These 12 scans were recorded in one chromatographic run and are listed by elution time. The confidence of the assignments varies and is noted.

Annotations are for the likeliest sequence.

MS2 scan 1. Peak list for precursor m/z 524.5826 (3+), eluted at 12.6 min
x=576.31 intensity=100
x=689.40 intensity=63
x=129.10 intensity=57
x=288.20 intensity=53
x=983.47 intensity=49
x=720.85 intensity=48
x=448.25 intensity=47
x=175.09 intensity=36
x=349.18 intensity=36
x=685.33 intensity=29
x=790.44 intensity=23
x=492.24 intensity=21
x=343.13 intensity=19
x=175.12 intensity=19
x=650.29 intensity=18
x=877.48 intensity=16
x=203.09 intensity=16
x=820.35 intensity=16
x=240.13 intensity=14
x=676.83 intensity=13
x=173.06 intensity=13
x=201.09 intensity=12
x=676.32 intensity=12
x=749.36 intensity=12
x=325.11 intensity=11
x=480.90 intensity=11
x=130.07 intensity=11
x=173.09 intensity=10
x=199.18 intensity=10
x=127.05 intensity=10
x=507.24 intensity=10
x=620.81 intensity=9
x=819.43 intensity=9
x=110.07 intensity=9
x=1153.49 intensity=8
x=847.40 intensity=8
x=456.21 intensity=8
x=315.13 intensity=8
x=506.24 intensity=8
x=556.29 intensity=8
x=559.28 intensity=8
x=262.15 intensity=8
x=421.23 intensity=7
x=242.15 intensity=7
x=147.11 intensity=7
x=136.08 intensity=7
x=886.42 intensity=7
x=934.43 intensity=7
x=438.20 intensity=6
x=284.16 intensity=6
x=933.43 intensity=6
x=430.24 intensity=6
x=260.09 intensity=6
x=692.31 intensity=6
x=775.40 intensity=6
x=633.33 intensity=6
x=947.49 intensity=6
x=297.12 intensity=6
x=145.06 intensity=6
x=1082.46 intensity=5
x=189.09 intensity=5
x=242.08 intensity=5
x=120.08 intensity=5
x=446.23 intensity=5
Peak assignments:
ion	m/z
y1 +R	175.12
y2 +L	288.20
y5 +C[+57.0215]SD	650.29
y6 +V	749.36
y7 +H	886.42
y8 +P	983.47
y8++	492.24
y9++ +K	556.29
y10++ +E	620.81
y11++ +E	685.33
y12++ +A	720.85
y12+++	480.90
b2 +MA	203.09
y11-H2O++	676.32
a2	175.09
immonium H	110.07
y11-H2O++ isotope	676.83
ID: MAEEKPHVC[+57.0215]SDLR
Estimated confidence: very strong
Modified residues: carbamidomethylation on C9; Backbone bonds with an ion: 10 of 12; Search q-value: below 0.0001; Organism: Mus musculus
Probably co-isolated: GDSTLQVSSR, charge 2, m/z 525.27; its peaks: b2 173.06, b3 260.09, y2 262.15, y3 349.18, y4 448.25, y5 576.31, y6 689.40, y7 790.44, y8 877.48

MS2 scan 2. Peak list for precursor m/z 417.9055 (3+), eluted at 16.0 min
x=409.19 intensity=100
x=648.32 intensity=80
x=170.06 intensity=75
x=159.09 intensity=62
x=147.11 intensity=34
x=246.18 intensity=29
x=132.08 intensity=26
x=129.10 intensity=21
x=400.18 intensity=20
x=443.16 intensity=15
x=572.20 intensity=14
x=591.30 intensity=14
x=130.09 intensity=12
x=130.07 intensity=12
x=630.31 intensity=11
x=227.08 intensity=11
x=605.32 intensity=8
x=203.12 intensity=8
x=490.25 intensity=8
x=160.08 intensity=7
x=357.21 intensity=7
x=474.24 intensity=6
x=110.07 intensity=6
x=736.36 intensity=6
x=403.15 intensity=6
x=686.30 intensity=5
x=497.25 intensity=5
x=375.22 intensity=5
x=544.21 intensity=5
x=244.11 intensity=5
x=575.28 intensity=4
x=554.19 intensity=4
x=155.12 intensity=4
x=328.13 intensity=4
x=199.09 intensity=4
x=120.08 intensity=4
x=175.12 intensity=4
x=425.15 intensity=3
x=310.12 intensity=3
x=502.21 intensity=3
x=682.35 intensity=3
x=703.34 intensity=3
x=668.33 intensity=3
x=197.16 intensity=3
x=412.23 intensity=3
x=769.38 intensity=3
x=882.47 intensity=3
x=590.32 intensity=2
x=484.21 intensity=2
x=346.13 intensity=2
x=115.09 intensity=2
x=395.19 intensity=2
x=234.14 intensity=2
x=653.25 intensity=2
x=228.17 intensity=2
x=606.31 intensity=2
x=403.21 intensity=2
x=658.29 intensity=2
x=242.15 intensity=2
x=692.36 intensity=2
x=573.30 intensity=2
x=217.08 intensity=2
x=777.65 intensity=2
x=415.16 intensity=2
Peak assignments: no ion series assigned
ID: no confident match

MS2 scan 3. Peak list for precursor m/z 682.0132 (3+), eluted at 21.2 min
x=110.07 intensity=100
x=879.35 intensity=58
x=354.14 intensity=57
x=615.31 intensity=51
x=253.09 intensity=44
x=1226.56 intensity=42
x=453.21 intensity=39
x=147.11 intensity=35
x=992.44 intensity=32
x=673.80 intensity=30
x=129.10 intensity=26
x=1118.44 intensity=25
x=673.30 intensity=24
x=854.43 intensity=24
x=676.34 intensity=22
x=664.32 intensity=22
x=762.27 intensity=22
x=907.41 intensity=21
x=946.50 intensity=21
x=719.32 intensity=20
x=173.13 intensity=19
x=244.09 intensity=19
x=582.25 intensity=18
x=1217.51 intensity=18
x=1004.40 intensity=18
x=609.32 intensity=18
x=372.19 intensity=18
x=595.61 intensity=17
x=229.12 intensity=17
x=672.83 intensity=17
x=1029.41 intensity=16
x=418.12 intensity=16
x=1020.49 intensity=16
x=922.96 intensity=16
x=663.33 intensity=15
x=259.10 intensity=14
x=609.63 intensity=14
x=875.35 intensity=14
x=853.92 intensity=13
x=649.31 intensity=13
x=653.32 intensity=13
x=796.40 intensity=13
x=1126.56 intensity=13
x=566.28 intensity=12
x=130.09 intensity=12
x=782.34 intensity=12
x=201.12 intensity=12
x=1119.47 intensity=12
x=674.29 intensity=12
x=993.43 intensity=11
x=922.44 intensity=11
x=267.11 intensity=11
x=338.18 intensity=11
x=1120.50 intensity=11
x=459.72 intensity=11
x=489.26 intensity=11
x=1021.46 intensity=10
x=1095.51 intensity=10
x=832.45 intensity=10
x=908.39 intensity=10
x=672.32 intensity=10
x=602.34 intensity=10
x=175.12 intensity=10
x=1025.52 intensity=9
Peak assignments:
ion	m/z
y1 +K	147.11
y9	1025.52
y10 +T	1126.56
y15++	796.40
y16++ +D	853.92
y17++ +H	922.44
b2 +SL	201.12
b3 +H	338.18
b4 +D	453.21
b9++	459.72
y1-H2O	129.10
y1-NH3	130.09
a2	173.13
parent-NH3+++	676.34
immonium H	110.07
y16++ isotope	854.43
ID: SLHDALSGHTSNNIHEAIK
Estimated confidence: strong
Modified residues: none; Backbone bonds with an ion: 6 of 18; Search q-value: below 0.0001; Organism: Mus musculus

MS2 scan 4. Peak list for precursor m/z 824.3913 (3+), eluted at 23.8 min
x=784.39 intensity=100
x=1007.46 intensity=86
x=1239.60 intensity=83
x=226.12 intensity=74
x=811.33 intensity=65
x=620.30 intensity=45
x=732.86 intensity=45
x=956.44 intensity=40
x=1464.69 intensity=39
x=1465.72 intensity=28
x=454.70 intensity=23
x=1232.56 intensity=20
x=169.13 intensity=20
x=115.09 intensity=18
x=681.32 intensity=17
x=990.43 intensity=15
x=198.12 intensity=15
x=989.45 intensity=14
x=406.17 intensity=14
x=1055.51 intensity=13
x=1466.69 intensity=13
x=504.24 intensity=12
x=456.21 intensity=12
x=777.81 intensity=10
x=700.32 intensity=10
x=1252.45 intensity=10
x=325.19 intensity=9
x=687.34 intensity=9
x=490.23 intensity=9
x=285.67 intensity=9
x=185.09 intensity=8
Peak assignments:
ion	m/z
y6	687.34
y7 +P	784.39
y9 +GD	956.44
y10 +V	1055.51
y12 +PS	1239.60
y12++	620.30
y14 +PQ	1464.69
y14++	732.86
b8	811.33
b8++	406.17
b9++ +P	454.70
b10 +V	1007.46
b10++	504.24
b12 +PQ	1232.56
b10-H2O	989.45
b10-NH3	990.43
b14-NH3++	700.32
internal PS	185.09
internal QP-CO	198.12
internal QP	226.12
internal QPV	325.19
internal PSVGD	456.21
ID: GSGHSQEQPVPQPSVGDPSAPQER
Estimated confidence: strong
Modified residues: none; Backbone bonds with an ion: 8 of 23; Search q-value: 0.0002; Organism: Mus musculus

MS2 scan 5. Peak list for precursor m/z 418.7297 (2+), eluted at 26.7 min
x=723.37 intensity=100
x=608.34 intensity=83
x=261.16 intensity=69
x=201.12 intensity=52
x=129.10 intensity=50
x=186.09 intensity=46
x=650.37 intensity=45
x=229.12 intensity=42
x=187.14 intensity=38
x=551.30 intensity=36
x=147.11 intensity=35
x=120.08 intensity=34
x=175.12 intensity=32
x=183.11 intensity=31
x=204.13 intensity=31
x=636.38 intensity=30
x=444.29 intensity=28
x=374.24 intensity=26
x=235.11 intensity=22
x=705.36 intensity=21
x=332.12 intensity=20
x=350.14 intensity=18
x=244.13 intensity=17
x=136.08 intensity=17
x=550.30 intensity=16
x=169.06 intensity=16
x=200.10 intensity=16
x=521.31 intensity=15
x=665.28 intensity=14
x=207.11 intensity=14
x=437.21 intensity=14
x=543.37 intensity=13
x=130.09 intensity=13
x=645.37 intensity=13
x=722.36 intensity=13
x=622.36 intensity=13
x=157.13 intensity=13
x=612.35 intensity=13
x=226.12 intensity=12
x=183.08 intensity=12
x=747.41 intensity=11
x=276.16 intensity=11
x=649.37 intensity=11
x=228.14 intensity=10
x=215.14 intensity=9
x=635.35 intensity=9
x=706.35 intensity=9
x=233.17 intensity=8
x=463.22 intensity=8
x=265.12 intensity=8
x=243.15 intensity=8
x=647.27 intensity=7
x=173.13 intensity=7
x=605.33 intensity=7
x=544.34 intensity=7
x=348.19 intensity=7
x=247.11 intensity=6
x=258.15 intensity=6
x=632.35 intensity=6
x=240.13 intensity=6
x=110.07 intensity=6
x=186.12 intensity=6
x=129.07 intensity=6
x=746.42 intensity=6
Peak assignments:
ion	m/z
y1 +K	147.11
y2 +N	261.16
y3 +I	374.24
y4 +F	521.31
y5 +S	608.34
y6 +D	723.37
b2 +LD	229.12
b4 +SF	463.22
y1-H2O	129.10
y1-NH3	130.09
y2-H2O	243.15
y2-NH3	244.13
y6-H2O	705.36
a2	201.12
internal DSF-H2O	332.12
internal SFI	348.19
internal DSF	350.14
immonium F	120.08
ID: LDSFINK
Estimated confidence: very strong
Modified residues: none; Backbone bonds with an ion: 6 of 6; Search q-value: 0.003; Organism: Mus musculus

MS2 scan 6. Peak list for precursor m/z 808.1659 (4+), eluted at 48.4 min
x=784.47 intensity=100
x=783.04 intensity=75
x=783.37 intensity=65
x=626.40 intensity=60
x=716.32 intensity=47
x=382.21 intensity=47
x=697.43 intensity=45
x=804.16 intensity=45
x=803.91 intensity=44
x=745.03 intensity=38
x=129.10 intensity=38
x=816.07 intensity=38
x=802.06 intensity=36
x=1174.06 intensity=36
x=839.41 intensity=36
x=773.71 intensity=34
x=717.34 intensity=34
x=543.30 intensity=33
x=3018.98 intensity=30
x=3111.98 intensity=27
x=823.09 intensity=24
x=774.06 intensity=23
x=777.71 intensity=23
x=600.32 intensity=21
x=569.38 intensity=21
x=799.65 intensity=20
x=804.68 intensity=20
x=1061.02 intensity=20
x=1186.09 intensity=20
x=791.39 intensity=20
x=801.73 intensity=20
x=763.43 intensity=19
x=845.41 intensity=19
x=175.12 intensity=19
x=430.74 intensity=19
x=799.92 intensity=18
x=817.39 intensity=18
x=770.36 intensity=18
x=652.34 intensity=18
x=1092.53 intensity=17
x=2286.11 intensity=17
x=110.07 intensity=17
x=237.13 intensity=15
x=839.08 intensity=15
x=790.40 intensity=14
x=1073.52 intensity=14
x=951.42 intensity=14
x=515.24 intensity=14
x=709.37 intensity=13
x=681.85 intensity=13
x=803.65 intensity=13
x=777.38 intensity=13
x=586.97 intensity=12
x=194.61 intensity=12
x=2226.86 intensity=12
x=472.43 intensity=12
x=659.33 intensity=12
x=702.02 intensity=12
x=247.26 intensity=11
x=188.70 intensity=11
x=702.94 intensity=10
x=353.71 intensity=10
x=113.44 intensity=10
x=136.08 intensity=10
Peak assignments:
ion	m/z
y1 +R	175.12
y5	569.38
y6 +G	626.40
y7 +A	697.43
y8 +S	784.47
y23+++	823.09
b6++	353.71
b7 +G	763.43
b7++	382.21
b8++ +P	430.74
b10++ +PQ	543.30
b11++ +N	600.32
b12++ +Y	681.85
b19+++	702.02
b20+++ +E	745.03
b21++ +N	1174.06
b21+++	783.04
b22+++ +V	816.07
parent-H2O++++	803.65
parent-NH3++++	803.91
immonium H	110.07
immonium Y	136.08
parent-NH3++++ isotope	804.16
ID: RLEIHGGPPQNYISSHTSEENVSAGPAILR
Estimated confidence: strong
Modified residues: none; Backbone bonds with an ion: 14 of 29; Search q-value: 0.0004; Organism: Mus musculus

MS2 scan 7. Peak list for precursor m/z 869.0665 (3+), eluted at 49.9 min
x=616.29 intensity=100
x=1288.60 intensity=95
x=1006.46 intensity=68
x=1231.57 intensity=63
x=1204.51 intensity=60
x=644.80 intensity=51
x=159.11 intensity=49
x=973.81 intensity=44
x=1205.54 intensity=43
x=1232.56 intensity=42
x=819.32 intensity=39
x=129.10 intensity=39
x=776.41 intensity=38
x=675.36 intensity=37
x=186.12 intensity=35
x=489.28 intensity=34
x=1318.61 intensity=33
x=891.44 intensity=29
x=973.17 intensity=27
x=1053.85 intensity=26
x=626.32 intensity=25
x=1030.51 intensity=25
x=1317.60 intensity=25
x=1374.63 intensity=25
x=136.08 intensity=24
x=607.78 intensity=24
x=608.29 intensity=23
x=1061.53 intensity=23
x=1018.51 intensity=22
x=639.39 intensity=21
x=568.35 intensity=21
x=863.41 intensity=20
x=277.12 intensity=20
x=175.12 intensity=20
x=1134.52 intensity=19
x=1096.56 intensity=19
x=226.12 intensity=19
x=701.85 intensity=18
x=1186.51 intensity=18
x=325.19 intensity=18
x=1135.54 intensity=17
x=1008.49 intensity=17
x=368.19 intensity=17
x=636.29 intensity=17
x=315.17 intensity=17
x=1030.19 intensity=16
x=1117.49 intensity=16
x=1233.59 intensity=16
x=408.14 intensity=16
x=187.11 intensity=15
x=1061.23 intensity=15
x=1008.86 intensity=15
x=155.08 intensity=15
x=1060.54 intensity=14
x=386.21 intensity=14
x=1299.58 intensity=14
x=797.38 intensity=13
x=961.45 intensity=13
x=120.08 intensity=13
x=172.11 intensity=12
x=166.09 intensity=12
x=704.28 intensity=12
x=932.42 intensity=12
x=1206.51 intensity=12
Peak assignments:
ion	m/z
y1 +R	175.12
y4 +SNL	489.28
y5 +W	675.36
y6 +T	776.41
y7 +D	891.44
y8 +D	1006.46
y9 +Q	1134.52
y10 +P	1231.57
y10++	616.29
y11 +G	1288.60
y11++	644.80
b4	386.21
b9	797.38
b12 +YED	1204.51
b13 +I	1317.60
b14 +G	1374.63
y9-NH3	1117.49
y10-NH3++	607.78
y11-NH3++	636.29
b4-H2O	368.19
b12-H2O	1186.51
b13-H2O	1299.58
internal PG	155.08
internal GK	186.12
internal PQ	226.12
internal SNL	315.17
internal YED	408.14
immonium Y	136.08
b13 isotope	1318.61
ID: EAGKPGGAEYEDIGPQDDTWSNLR
Estimated confidence: very strong
Modified residues: none; Backbone bonds with an ion: 12 of 23; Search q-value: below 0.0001; Organism: Mus musculus

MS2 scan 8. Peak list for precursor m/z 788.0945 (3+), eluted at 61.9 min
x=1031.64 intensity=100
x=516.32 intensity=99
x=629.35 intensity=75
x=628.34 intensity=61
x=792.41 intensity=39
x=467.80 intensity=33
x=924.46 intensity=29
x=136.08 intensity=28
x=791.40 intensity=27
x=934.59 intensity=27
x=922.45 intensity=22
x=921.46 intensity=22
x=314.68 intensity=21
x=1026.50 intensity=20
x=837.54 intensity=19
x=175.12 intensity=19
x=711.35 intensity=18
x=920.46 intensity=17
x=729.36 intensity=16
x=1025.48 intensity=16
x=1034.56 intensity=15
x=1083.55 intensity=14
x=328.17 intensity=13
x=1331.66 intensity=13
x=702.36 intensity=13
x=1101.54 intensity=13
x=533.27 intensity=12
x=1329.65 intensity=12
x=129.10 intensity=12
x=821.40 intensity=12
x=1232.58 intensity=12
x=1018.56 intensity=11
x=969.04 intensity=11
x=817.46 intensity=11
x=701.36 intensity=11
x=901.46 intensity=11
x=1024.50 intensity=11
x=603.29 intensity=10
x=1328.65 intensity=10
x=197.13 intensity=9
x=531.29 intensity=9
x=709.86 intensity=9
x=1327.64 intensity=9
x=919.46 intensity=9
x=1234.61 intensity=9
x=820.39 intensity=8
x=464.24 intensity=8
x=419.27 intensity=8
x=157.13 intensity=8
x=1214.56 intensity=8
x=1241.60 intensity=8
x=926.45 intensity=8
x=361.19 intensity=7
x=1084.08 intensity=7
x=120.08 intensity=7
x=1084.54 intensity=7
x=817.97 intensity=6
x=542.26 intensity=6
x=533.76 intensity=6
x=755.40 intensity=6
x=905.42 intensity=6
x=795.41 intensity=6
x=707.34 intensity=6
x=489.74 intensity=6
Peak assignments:
ion	m/z
y1 +R	175.12
y7	837.54
y7++	419.27
y8 +P	934.59
y8++	467.80
y9 +P	1031.64
y9++	516.32
y15++	817.46
b2 +VP	197.13
b3 +M	328.17
b7	729.36
b11	1101.54
b12 +M	1232.58
b13 +V	1331.66
b7-H2O	711.35
b12-H2O	1214.56
ID: VPMVSSQPTSSMVPPPIKPLNR
Estimated confidence: strong
Modified residues: none; Backbone bonds with an ion: 9 of 21; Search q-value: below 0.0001; Organism: Mus musculus

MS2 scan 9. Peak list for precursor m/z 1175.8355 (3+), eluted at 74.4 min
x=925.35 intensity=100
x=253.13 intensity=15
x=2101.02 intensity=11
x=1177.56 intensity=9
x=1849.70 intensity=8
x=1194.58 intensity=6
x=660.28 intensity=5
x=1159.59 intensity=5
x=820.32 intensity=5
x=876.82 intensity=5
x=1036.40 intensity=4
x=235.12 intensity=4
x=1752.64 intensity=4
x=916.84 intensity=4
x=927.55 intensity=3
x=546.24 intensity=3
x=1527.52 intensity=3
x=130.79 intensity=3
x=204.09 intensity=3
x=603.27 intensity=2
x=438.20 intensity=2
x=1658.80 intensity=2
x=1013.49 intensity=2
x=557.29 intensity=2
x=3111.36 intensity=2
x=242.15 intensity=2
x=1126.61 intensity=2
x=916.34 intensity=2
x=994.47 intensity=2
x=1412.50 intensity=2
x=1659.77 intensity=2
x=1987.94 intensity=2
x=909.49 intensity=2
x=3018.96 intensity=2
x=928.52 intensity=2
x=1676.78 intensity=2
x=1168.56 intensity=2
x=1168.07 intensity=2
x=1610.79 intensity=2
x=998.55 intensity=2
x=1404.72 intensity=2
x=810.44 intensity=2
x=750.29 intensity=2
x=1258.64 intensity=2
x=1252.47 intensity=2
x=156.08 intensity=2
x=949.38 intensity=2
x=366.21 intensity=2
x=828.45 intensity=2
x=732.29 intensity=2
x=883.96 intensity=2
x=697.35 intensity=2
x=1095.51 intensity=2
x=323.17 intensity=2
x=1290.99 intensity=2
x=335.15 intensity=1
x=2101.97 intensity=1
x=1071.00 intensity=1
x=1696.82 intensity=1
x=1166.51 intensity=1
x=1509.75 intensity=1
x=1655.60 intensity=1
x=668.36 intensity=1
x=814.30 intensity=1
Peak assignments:
ion	m/z
y2 +C[+57.0215]R	335.15
y4 +PN	546.24
y5 +G	603.27
y6 +G	660.28
y7 +C[+57.0215]	820.32
y9 +SE	1036.40
y11 +SE	1252.47
y12 +C[+57.0215]	1412.50
y13 +D	1527.52
y15 +GA	1655.60
y16 +P	1752.64
y16++	876.82
y17 +P	1849.70
y17++	925.35
b2 +LQ	242.15
b5 +SLD	557.29
b8 +LSA	828.45
b10 +VA	998.55
b11 +Q	1126.61
b16	1676.78
y17-H2O++	916.34
y17-NH3++	916.84
y24-H2O++	1290.99
b8-H2O	810.44
b9-H2O	909.49
b16-H2O	1658.80
b16-NH3	1659.77
internal PPGA	323.17
internal PPGAD	438.20
ID: LQSLDLSAVAQMTC[+57.0215]GTPPGADC[+57.0215]SESEC[+57.0215]GGPNC[+57.0215]R
Estimated confidence: very strong
Modified residues: carbamidomethylation on C14, carbamidomethylation on C22, carbamidomethylation on C27 and carbamidomethylation on C32; Backbone bonds with an ion: 17 of 32; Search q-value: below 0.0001; Organism: Mus musculus

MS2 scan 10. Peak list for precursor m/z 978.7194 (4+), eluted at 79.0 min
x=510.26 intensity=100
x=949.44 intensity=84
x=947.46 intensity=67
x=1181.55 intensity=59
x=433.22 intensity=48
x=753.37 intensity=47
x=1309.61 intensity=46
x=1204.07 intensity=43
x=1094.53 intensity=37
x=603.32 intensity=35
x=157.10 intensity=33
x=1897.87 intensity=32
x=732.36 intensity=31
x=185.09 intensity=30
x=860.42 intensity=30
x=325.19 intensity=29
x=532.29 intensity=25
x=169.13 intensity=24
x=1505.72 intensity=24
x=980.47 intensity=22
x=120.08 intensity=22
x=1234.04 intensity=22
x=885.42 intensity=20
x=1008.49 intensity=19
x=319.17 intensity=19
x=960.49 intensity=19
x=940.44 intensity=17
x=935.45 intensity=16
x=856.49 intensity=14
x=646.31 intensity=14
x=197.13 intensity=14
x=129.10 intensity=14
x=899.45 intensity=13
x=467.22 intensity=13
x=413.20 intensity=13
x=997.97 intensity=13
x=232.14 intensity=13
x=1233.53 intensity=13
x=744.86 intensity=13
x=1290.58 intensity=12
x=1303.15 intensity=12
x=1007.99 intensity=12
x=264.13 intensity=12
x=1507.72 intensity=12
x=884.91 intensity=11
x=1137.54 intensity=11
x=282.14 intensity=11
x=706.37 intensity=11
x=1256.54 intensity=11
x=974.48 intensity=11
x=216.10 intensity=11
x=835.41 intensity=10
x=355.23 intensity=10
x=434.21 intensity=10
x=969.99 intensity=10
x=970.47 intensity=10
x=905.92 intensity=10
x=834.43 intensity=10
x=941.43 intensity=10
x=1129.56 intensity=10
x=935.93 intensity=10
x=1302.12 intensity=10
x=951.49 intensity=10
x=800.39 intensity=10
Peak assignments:
ion	m/z
y2 +GR	232.14
y3 +S	319.17
y4 +N	433.22
y5 +V	532.29
y6 +A	603.32
y7 +E	732.36
y8 +Q	860.42
y9 +S	947.46
y10 +F	1094.53
y11 +S	1181.55
y12 +Q	1309.61
y14 +PV	1505.72
y14++	753.37
y19++	1007.99
b2 +SP	185.09
b3 +P	282.14
b5 +NA	467.22
b8 +GYL	800.39
b9 +V	899.45
b11 +MV	1129.56
b18++	884.91
b19 +E	1897.87
b19++	949.44
b20++ +P	997.97
b24++	1204.07
b26++ +PV	1302.12
y12-H2O++	646.31
y14-NH3++	744.86
b3-H2O	264.13
b19-H2O++	940.44
b23-H2O++	1137.54
a2	157.10
internal PV-CO	169.13
internal PV	197.13
internal QS	216.10
internal PVQ	325.19
internal PSLD	413.20
internal PPSLD	510.26
immonium F	120.08
b18++ isotope	885.42
y19++ isotope	1008.49
ID: SPPNAGYLVMVSHGASAEEPPSLDPVQSFSQEAVNSGR
Estimated confidence: very strong
Modified residues: none; Backbone bonds with an ion: 21 of 37; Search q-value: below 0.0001; Organism: Mus musculus

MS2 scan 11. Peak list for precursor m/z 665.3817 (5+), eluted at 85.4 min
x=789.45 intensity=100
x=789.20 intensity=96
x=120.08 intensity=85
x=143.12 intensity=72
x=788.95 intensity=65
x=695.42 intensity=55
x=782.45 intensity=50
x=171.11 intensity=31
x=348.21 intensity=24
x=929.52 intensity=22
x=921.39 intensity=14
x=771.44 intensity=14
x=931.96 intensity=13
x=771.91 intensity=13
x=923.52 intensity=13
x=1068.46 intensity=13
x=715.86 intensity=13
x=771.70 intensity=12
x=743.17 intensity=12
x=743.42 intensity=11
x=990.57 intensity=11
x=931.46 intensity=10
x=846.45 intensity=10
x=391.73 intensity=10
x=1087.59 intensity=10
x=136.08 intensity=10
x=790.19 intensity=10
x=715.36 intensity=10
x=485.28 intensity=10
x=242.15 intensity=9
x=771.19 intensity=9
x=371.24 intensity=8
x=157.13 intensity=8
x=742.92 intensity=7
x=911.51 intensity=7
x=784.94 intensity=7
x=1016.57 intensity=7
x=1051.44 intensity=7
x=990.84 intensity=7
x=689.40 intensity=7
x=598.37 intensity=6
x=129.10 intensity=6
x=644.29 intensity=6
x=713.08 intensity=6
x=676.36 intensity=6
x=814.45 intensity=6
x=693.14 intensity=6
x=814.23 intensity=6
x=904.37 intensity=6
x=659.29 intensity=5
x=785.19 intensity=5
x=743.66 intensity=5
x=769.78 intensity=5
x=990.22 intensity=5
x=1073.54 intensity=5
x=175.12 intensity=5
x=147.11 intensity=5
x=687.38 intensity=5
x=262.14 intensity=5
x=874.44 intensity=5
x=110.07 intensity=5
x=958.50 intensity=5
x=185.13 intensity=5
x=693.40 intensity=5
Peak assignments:
ion	m/z
y1 +K	147.11
y2 +D	262.14
y6	676.36
y7 +L	789.45
y8 +G	846.45
y10 +GL	1016.57
y11 +A	1087.59
y17++	911.51
y19+++ +TH	687.38
y26+++	923.52
y28+++ +SL	990.22
b2 +AV	171.11
b3 +A	242.15
b18++	929.52
b22+++	769.78
y1-H2O	129.10
y15-NH3++	788.95
b15-NH3++	742.92
a2	143.12
immonium H	110.07
b15-NH3++ isotope	743.42
ID: AVAISLPKGVVEVTHDLQKHLAGLGLTEAIDK
Estimated confidence: strong
Modified residues: none; Backbone bonds with an ion: 14 of 31; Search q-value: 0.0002; Organism: Mus musculus
Probably co-isolated: ATENDIYNFFSPLNPVR, charge 3, m/z 666.33; its peaks: y1 175.12, y3 371.24, y4 485.28, y5 598.37, b6 644.29, y6 695.42, y7 782.45, b8 921.39, b9 1068.46

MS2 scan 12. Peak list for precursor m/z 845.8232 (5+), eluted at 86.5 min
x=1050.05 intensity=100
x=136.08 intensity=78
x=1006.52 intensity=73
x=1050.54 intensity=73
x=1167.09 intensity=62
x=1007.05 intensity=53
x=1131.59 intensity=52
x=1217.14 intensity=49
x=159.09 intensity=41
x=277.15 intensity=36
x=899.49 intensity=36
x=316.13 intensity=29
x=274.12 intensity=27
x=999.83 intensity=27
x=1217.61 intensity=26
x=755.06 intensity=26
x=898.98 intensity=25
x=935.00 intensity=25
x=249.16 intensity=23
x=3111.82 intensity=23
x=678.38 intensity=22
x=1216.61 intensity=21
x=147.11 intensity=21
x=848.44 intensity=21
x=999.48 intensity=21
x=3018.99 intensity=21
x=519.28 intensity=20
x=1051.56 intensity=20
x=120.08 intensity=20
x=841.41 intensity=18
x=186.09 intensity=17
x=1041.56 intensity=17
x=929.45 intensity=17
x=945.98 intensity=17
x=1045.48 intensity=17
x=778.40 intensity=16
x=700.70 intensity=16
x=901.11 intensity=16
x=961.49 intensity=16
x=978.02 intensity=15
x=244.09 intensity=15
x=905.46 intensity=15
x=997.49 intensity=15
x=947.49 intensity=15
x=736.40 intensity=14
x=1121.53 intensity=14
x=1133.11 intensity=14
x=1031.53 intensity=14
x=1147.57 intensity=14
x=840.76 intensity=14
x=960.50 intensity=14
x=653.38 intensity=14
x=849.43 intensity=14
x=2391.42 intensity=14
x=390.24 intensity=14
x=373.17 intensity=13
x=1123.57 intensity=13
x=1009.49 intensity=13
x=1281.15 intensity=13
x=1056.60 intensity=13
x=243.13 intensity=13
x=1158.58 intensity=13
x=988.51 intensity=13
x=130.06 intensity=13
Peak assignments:
ion	m/z
y1 +K	147.11
y6	678.38
y9 +HLK	1056.60
y15++	898.98
y17++ +SA	978.02
y19++ +SG	1050.05
y20++ +Y	1131.59
y21++ +A	1167.09
y21+++	778.40
y22++ +V	1216.61
y23++ +E	1281.15
b2 +YL	277.15
b3 +L	390.24
b4 +E	519.28
b7 +ITD	848.44
b8 +G	905.46
b9 +T	1006.52
y21-NH3++	1158.58
b9-H2O	988.51
a2	249.16
internal GQ	186.09
internal LE	243.13
internal WE	316.13
immonium F	120.08
immonium Y	136.08
immonium W	159.09
ID: YLLEITDGTSEAGQWEVAYSGSATEYVFTHLKPGTLYK
Estimated confidence: strong
Modified residues: none; Backbone bonds with an ion: 16 of 37; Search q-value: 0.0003; Organism: Mus musculus

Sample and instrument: The sample derives from Mus musculus. Conditions of this sample: material: primary myoblasts; genotype: floxed control (Tnf flox); time: 2 days differentiation; extract: nuclear protein fraction. Proteolysis: trypsin. For these measurements the instrument was Orbitrap Exploris 480 and fragmentation was done by HCD.